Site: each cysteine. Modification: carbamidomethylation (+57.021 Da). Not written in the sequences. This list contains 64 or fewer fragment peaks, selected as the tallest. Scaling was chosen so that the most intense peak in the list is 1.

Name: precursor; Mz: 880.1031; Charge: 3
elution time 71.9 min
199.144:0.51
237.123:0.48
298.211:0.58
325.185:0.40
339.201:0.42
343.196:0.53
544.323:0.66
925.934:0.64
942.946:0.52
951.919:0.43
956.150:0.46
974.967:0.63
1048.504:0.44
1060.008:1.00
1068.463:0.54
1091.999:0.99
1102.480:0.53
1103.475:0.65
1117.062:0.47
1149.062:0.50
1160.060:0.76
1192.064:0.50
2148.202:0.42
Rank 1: VGVSISFVSNREEWEM[Oxidation]LDQIQR
Certainty: 0.90
Cleavages seen: 6 of 21; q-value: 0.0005; Organism: Aspergillus brasiliensis
Fragment assignments:
325.185	b(4)-H2O
343.196	b(4)
544.323	y(4)
974.967	y(15)^2
1048.504	y(8)
1060.008	y(17)-CH4SO^2
1091.999	y(17)^2
1160.060	b(20)-NH3^2
1192.064	y(19)^2

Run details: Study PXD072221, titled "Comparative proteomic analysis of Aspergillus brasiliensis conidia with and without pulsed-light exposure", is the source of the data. organism=Aspergillus brasiliensis CBS 101740. Shotgun proteomics compared Aspergillus brasiliensis conidia exposed to a high-fluence pulsed-light treatment (xenon lamp) with untreated conidia, to assess molecular alterations such as oxidative damage. Four biological replicates per condition, label-free. Sample conditions: strain: CBS 101740; material: conidia; treatment: pulsed light; dose: 1.24 J/cm2. Enzyme: trypsin. Data were collected on Q Exactive HF.